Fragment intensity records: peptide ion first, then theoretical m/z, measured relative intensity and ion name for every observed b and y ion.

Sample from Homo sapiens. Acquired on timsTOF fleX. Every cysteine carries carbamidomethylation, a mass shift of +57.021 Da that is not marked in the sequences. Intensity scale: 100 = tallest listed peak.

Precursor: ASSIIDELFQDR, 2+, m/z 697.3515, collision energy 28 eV
[
246.108 = 85% = b(3)
290.146 = 29% = y(2)
359.193 = 25% = b(4)
418.204 = 19% = y(3)
472.277 = 100% = b(5)
565.273 = 75% = y(4)
587.304 = 57% = b(6)
678.357 = 50% = y(5)
716.346 = 96% = b(7)
807.400 = 51% = y(6)
829.430 = 39% = b(8)
922.427 = 91% = y(7)
1035.510 = 90% = y(8)
1104.557 = 43% = b(10)
]

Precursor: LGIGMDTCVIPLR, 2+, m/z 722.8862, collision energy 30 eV
[
341.218 = 55% = b(4)
385.256 = 100% = y(3)
498.340 = 64% = y(4)
587.286 = 61% = b(6)
597.408 = 40% = y(5)
688.333 = 35% = b(7)
757.439 = 55% = y(6)
858.487 = 87% = y(7)
947.432 = 49% = b(9)
973.514 = 72% = y(8)
1060.517 = 39% = b(10)
1104.554 = 10% = y(9)
1161.575 = 43% = y(10)
]

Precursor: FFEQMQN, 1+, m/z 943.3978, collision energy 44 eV
[
261.119 = 75% = y(2)
295.144 = 41% = b(2)
392.160 = 100% = y(3)
424.187 = 11% = b(3)
520.218 = 100% = y(4)
552.245 = 85% = b(4)
649.261 = 90% = y(5)
683.286 = 91% = b(5)
811.344 = 75% = b(6)
]

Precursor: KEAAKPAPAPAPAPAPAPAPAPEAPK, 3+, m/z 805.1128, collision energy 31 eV
[
600.840 = 67% = b(13)++
691.377 = 100% = y(15)++
817.457 = 58% = b(18)++
864.494 = 29% = b(9)
1032.584 = 40% = b(11)
1045.568 = 56% = y(11)
1200.674 = 66% = b(13)
]

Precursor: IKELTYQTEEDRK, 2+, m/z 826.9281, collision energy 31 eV
[
371.229 = 100% = b(3)
484.313 = 40% = b(4)
585.361 = 70% = b(5)
676.326 = 84% = y(5)
777.374 = 60% = y(6)
1068.496 = 37% = y(8)
1350.642 = 25% = b(11)
1411.670 = 19% = y(11)
]